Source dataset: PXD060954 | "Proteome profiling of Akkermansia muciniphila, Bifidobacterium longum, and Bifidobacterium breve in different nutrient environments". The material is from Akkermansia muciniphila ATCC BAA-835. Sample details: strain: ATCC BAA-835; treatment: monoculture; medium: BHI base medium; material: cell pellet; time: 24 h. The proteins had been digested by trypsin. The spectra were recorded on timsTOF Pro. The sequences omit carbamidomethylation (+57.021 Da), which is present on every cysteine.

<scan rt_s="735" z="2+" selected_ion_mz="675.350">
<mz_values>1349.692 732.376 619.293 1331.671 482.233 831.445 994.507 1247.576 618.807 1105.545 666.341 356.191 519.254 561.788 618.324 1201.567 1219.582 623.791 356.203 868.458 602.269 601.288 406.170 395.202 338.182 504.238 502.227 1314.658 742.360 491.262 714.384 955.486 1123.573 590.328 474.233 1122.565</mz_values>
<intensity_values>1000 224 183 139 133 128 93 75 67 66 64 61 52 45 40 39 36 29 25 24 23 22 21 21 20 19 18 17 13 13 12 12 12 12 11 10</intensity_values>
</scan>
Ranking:
1) LNQYVLHSYGR - 99%
Modifications: none | Molecular formula: C61H92N18O17 | Share of listed intensity explained: 86% | Bond coverage: 8 of 10 | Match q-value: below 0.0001 | Neutral mass: 1348.685 Da
Assigned peaks: 395.20 (y3), 482.23 (y4), 619.29 (y5), 732.38 (y6), 831.45 (y7), 994.51 (y8), 1122.57 (y9), 561.79 (y9(2+)), 618.81 (y10(2+)), 356.19 (b3), 519.25 (b4), 618.32 (b5), 868.46 (b7), 602.27 (y5-NH3), 1105.55 (y9-NH3), 1219.58 (y10-NH3), 338.18 (b3-H2O), 502.23 (b4-NH3), 714.38 (b6-NH3), 491.26 (a4), 590.33 (a5), 666.34 (prec-H2O(2+)), 1349.69 (prec), 406.17 (NQY internal), 1123.57 (y9 isotope)